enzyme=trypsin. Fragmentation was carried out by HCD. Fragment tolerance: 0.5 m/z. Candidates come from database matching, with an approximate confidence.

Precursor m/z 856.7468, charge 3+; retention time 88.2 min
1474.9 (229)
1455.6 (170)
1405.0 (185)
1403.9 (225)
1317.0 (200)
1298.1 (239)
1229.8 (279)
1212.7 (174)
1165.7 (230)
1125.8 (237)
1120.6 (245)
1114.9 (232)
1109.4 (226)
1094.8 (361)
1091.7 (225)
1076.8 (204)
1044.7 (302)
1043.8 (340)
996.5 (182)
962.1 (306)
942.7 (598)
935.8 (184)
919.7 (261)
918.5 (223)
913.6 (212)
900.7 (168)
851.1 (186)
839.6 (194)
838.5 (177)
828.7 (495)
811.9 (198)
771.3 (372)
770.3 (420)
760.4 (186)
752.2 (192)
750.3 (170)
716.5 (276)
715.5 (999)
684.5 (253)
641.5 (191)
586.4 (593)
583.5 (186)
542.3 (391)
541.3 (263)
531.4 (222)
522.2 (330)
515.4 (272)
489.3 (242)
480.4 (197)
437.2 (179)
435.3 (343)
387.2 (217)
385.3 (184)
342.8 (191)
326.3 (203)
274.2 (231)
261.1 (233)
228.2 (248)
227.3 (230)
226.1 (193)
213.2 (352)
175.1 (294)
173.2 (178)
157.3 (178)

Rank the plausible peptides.
SAFSM[+15.9949]TEPQVASSDATNIEAQIVR
Confidence: 99%

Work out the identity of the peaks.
[(715.5, "y6"), (942.7, "y8"), (586.4, "y5"), (828.7, "y7"), (770.3, "b7"), (1094.8, "b10"), (1043.8, "y9"), (522.2, "b5-H2O or y9^2+"), (175.1, "y1"), (1229.8, "y11"), (716.5, "y6 isotope"), (515.4, "y4"), (1114.9, "y10"), (274.2, "y2"), (1165.7, "b11"), (1474.9, "y14"), (1403.9, "y13"), (1091.7, "b21^2+"), (918.5, "b18-H2O^2+"), (387.2, "y3"), (641.5, "b6"), (851.1, "p-H2O^3+"), (1405.0, "y13 isotope"), (1212.7, "y11-NH3")]